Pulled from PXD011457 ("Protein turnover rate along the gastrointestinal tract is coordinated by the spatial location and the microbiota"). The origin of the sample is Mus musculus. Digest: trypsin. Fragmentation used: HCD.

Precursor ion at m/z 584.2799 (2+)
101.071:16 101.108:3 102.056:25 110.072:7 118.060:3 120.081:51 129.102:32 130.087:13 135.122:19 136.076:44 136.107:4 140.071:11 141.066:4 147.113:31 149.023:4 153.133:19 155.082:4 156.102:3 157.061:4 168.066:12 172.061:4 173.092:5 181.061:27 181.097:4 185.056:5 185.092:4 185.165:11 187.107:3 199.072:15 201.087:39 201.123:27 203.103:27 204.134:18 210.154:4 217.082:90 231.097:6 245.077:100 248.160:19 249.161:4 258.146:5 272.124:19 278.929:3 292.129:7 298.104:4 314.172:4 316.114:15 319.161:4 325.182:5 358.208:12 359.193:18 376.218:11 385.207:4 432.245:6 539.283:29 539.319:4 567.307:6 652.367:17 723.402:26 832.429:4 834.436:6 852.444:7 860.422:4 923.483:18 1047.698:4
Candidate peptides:
1. DEAEALYQTK (prob. 0.99)
Modifications: none
Calculated mass: 1166.5455 Da
Mass error: -0.2 ppm
Explained intensity: 64%
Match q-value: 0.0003
Taxon: Mus musculus
Order taken from the database: D1-E2
Ions assigned:
imm. Q: 101.071
imm. K: 101.108
imm. E: 102.056
y1-H2O: 129.102
y1-NH3: 130.087
imm. Y: 136.076
y1: 147.113
int(EA-CO): 173.092
int(EA): 201.087
a2: 217.082
b2: 245.077
y2: 248.160
int(AEA): 272.124
int(YQ): 292.129
b3-H2O: 298.104
int(EAL): 314.172
b3: 316.114
y3-H2O: 358.208
y3-NH3: 359.193
y3: 376.218
int(AEAL): 385.207
y4: 539.283
y5: 652.367
y6: 723.402
y7-H2O: 834.436
y7: 852.444
y8: 923.483